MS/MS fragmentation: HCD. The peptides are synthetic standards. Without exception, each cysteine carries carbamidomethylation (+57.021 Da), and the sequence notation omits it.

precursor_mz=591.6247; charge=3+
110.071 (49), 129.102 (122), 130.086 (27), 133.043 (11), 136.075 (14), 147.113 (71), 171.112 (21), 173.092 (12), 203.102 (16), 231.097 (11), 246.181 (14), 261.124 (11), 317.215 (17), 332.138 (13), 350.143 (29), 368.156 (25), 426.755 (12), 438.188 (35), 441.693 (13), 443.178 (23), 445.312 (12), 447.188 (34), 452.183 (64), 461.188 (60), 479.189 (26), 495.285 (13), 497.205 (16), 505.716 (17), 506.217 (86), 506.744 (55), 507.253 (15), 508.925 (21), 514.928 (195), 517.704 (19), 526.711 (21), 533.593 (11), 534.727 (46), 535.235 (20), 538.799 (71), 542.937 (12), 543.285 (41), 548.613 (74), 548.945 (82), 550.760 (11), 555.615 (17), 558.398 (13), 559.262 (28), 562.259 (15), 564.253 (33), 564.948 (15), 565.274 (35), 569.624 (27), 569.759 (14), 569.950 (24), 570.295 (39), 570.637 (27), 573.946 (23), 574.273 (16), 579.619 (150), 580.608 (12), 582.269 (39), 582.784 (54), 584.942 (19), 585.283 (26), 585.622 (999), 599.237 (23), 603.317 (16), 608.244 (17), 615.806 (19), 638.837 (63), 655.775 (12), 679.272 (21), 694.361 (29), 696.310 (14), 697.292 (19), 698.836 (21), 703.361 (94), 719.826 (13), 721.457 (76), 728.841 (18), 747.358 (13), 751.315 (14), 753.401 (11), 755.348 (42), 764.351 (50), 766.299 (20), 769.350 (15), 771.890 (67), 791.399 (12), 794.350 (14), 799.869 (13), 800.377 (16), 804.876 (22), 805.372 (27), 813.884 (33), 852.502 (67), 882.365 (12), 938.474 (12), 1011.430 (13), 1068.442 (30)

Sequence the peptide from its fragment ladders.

The precursor ion (m/z 591.6247, charge 3+) has a neutral mass of 1771.852 Da.

We read the y series from the C-terminus, starting from water plus a proton (19.018):
y1 147.113: +128.095 = K
y2 246.181: +99.068 = V
y3 317.215: +71.034 = A
y4 445.312: +128.097 = K
y5 558.398: +113.086 = L/I
y6 721.457: +163.059 = Y
y7 852.502: +131.045 = M
Going from the last y ion to the whole peptide (MH+): 920.36 = a stretch that the mass alone does not identify

b series, N-terminal residue first, counted from a proton (1.007):
b2 231.097: +230.090 = a gap that may be E + T, or M + V (this step gives no order)
b3 368.156: +137.059 = H
b4 497.205: +129.049 = E

From b 497.205, y 852.502 and the neutral mass: 424.16 = a stretch that the mass alone does not identify

Sequence with mass gaps: [gap 230.090]HE[gap 424.16]MYLKAVK. Read L as L or I.

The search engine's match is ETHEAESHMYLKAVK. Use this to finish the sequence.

230.090: ET, 230.090 by calculation
424.16: AESH, 424.171 by calculation
Peptide mass: 1771.856 Da (calculated).

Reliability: near certain
Interpreted peaks: 147.113: y1, 246.181: y2, 317.215: y3, 445.312: y4, 558.398: y5, 721.457: y6, 852.502: y7, 426.755: y7++, 495.285: y8++, 538.799: y9++, 603.317: y10++, 638.837: y11++, 703.361: y12++, 771.890: y13++, 514.928: y13+++, 548.613: y14+++, 231.097: b2, 368.156: b3, 497.205: b4, 461.188: b8++, 526.711: b9++, 608.244: b10++, 728.841: b12++, 764.351: b13++, 813.884: b14++, 129.102: y1-H2O, 130.086: y1-NH3, 694.361: y12-H2O++, 350.143: b3-H2O, 479.189: b4-H2O, 679.272: b6-H2O, 766.299: b7-H2O, 452.183: b8-H2O++, 517.704: b9-H2O++, 599.237: b10-H2O++, 655.775: b11-H2O++, 719.826: b12-H2O++, 755.348: b13-H2O++, 804.876: b14-H2O++, 805.372: b14-NH3++, 203.102: a2, 585.622: precursor-H2O+++, 171.112: internal AV, 110.071: imm H, 136.075: imm Y, 548.945: y14+++ iso1